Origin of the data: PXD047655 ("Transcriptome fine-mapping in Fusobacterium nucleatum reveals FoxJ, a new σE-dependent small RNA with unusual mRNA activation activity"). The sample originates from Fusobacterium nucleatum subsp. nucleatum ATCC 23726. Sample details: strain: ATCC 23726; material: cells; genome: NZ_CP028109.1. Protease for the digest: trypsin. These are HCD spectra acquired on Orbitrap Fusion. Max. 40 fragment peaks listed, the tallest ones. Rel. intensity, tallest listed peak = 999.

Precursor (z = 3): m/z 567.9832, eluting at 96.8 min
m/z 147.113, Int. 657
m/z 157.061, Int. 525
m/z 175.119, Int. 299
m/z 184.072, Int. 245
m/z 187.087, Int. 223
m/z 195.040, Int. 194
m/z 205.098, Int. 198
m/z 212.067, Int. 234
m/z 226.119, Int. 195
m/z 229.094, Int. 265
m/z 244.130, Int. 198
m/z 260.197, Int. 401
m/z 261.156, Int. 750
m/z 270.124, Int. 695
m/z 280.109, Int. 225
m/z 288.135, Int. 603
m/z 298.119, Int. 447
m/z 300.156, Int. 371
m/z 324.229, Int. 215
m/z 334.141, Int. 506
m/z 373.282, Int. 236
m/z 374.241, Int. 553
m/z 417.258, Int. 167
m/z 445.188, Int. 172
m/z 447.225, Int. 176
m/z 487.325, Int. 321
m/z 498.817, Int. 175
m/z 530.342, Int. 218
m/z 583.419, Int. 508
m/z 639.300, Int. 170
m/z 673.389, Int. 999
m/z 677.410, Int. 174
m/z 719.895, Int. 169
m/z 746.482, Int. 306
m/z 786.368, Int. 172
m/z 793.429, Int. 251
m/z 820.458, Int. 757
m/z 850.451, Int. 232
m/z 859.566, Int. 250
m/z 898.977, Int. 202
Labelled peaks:
147.113  y1
212.067  b2-NH3
229.094  b2
260.197  y2
324.229  int PIL
373.282  y3
498.817  y8²⁺
583.419  y5
746.482  y6
859.566  y7
Proposed peptide: NNLNSYHLYPILLK
Certainty: 99%
Chemical formula: C80H124N20O21
Monoisotopic mass: 1700.9250 Da
Mass error: +1.6 ppm
Backbone bonds with an ion: 8 of 13
Source protein: UDP-4-keto-6-deoxy-N-acetylglucosamine 4-aminotransferase (pseC, D5RFF7)
Residues: 304-317
Protein's organism: Fusobacterium nucleatum